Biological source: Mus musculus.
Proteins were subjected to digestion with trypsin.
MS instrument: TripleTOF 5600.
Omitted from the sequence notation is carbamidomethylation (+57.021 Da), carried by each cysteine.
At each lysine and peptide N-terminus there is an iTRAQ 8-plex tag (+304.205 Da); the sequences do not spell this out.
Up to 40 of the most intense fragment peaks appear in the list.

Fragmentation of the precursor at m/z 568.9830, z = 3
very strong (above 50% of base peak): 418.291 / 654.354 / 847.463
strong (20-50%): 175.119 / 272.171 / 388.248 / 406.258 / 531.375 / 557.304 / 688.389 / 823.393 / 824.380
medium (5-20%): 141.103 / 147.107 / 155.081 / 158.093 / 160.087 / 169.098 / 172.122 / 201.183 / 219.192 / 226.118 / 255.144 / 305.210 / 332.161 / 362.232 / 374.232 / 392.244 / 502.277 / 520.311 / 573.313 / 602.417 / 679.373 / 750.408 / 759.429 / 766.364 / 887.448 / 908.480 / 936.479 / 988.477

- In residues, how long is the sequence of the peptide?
  13 residues in total.

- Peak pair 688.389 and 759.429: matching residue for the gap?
  Difference 71.040, in line with alanine (A) (residue mass 71.037).

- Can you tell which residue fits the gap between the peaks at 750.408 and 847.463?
  Subtraction gives 97.055, which matches the residue mass of proline (P) (97.053).

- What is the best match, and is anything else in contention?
  TPQGAVPAYLLDR
Estimated probability: 90%
Next best: none in contention

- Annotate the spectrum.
  * 158.093 = y1-NH3
* 175.119 = y1
* 305.210 = intact tag
* 332.161 = int(PAY)
* 406.258 = b1
* 679.373 = y5
* 688.389 = b4
* 750.408 = y6
* 759.429 = b5
* 847.463 = y7
Probably co-isolated: SQMDGLIPGVEPR (3+), giving y2 272.171, y5 557.304, y6 654.354, b4 766.364, b5 823.393